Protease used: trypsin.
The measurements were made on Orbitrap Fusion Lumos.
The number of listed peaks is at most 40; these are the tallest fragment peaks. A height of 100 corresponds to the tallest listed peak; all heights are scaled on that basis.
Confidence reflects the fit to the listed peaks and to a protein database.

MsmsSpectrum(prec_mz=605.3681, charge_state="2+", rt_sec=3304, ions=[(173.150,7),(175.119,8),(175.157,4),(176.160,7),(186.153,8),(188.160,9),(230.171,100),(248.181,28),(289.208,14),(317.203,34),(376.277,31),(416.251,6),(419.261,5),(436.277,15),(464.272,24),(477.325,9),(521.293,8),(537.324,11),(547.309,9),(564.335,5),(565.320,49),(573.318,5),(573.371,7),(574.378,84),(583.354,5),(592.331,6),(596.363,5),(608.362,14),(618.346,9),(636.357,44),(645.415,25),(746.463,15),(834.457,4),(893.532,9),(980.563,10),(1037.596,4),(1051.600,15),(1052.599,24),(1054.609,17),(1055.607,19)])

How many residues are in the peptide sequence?
It has 7 residues.

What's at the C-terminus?
Residue: lysine (K).

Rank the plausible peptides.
{"(+229.16)-SFTAPTK(+229.16)": "high"}

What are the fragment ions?
ion	m/z
y1	376.277
y2	477.325
y3	574.378
y4	645.415
y5	746.463
y6	893.532
b1	317.203
b2	464.272
b3	565.320
b4	636.357
b6	834.457
b3-18	547.309
b4-18	618.346
a1	289.208
a2	436.277
a3	537.324
a4	608.362
parent-18(2+)	596.363
whole tag	230.171